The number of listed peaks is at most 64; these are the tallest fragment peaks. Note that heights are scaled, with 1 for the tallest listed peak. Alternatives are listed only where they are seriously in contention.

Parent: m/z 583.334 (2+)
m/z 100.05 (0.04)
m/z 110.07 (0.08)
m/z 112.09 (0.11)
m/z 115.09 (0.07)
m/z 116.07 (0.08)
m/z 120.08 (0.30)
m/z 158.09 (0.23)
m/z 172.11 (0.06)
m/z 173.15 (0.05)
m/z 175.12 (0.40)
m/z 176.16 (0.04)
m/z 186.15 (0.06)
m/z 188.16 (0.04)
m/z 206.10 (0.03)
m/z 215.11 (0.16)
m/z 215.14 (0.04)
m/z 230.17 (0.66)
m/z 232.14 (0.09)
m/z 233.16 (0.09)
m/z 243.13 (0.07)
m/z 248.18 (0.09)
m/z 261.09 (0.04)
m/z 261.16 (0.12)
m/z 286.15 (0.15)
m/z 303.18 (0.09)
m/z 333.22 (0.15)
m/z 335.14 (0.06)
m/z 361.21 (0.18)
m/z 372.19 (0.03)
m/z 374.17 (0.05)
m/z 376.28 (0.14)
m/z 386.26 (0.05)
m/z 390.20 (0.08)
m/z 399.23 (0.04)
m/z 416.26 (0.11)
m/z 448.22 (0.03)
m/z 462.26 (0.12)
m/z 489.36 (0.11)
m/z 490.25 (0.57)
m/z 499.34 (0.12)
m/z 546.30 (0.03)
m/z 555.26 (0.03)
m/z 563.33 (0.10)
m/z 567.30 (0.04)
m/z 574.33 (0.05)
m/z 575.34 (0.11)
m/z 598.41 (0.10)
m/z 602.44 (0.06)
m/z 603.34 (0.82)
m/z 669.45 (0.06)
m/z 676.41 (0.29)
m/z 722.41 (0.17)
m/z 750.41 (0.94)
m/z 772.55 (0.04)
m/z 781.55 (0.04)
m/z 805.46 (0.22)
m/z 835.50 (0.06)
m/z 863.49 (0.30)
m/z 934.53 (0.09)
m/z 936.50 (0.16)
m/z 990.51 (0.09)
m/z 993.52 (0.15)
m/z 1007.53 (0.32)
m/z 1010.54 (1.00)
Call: (tmt)-MELFLAGR [near certain]
Modifications: a TMT 6/10/11-plex tag on the N-terminus
Chemical formula: C50[13C]4H89N12[15N]O13S
Matched intensity: 68%
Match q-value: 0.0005
Protein: L-xylulose reductase (DCXR, Q7Z4W1)
Protein positions: 1-8
Organism: Homo sapiens
Residues whose order the peaks leave open: none
Assignments: R-NH3 immonium at 112.09 | F immonium at 120.08 | y1-NH3+ at 158.09 | y1+ at 175.12 | y2-NH3+ at 215.11 | internal-EL-CO at 215.14 | cleaved tag at 230.17 | y2+ at 232.14 | internal-LF-CO at 233.16 | internal-EL at 243.13 | internal-LF at 261.16 | y3-NH3+ at 286.15 | y3+ at 303.18 | a1+ at 333.22 | b1+ at 361.21 | internal-ELF-H2O at 372.19 | internal-ELF at 390.20 | y4-NH3+ at 399.23 | y4+ at 416.26 | a2+ at 462.26 | b2+ at 490.25 | y5-NH3+ at 546.30 | y5+ at 563.33 | prec-H2O++ at 574.33 | a3+ at 575.34 | b3+ at 603.34 | y6+ at 676.41 | a4+ at 722.41 | b4+ at 750.41 | y7+ at 805.46 | a5+ at 835.50 | b5+ at 863.49 | b6+ at 934.53

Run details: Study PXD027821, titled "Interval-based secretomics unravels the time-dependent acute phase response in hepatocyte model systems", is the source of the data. Organism: Homo sapiens. Sample details: material: secretome (cell culture supernatant). Digested with trypsin. The spectra were recorded on Q Exactive.